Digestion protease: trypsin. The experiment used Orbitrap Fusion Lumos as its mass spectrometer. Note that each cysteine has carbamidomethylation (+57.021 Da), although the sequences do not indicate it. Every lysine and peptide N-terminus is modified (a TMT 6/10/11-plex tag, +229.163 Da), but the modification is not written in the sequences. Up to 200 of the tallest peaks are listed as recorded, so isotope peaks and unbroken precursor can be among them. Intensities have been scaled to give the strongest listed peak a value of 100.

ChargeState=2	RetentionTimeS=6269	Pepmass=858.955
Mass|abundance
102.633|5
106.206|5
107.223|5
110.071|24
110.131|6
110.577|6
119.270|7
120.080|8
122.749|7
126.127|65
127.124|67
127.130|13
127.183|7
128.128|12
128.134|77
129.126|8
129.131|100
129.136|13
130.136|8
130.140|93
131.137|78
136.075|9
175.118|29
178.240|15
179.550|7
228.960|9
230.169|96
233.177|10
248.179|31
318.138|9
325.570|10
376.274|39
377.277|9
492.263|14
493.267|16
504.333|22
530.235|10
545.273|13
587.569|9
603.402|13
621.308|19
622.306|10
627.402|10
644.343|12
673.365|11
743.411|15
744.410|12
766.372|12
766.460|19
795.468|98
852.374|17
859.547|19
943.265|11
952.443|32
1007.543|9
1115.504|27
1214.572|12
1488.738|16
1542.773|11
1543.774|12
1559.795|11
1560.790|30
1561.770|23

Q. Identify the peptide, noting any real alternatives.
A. FDEACVYVQK, very strong

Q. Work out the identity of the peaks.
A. {"129.13": "reporter", "230.17": "whole tag", "130.14": "reporter", "131.14": "reporter", "128.13": "reporter", "127.12": "reporter", "126.13": "reporter", "376.27": "y1", "504.33": "y2", "766.46": "y4", "621.31": "b3", "852.37": "b5", "492.26": "b2", "129.14": "reporter", "603.40": "y3", "127.13": "reporter", "128.13": "reporter", "622.31": "b3 isotope", "136.08": "imm(Y)", "377.28": "y1 isotope", "130.14": "reporter", "120.08": "imm(F)", "129.13": "reporter"}

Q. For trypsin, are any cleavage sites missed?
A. The peptide contains none.

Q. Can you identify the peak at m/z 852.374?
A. m/z: 852.374 | Ion: b5 | Description: the first 5 residues (FDEAC), charge 1+

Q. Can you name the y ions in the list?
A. y1, y2, y3 and y4.